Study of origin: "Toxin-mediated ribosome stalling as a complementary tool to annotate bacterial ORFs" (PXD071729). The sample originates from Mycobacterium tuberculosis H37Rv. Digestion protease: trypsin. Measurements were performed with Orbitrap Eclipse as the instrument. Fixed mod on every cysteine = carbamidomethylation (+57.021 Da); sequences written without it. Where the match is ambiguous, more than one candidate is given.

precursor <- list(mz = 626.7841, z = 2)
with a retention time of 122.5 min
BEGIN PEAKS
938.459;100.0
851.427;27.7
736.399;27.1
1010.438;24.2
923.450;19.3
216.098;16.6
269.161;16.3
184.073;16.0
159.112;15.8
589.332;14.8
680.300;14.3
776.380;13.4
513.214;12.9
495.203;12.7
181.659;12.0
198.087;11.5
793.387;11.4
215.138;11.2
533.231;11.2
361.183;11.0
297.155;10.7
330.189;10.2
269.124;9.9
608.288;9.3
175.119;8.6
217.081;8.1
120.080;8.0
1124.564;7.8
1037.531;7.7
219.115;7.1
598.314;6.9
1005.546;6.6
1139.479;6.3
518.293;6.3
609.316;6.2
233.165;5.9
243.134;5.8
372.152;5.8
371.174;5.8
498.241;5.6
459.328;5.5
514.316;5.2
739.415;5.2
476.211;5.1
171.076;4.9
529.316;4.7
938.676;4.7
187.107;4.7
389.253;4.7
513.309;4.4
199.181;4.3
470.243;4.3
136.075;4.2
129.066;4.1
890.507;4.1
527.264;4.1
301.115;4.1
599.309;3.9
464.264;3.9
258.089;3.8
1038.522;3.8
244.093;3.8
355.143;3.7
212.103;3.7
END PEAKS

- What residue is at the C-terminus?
  Arginine, R.

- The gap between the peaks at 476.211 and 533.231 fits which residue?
  The gap comes to 57.020. The residue that fits is glycine (G), residue mass 57.021.

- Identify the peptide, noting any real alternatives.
  IEGCLFGN(deam)GER, confident, 99%

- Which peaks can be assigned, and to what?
  y1 at 175.119, y3 at 361.183, y4 at 476.211, y5 at 533.231, y6 at 680.300, y7 at 793.387, y9 at 1010.438, y10 at 1139.479, b2 at 243.134, a2 at 215.138, imm. F at 120.080

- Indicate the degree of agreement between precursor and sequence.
  Theoretical m/z 626.7850; mass error -1.4 ppm.

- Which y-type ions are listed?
  y1, y3, y4, y5, y6, y7, y9 and y10.

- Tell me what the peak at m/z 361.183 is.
  mz=361.183; ion=y3; description=the last 3 residues (GER), charge 1+

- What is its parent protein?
  2-isopropylmalate synthase (leuA, P9WQB3), residues 308 to 318.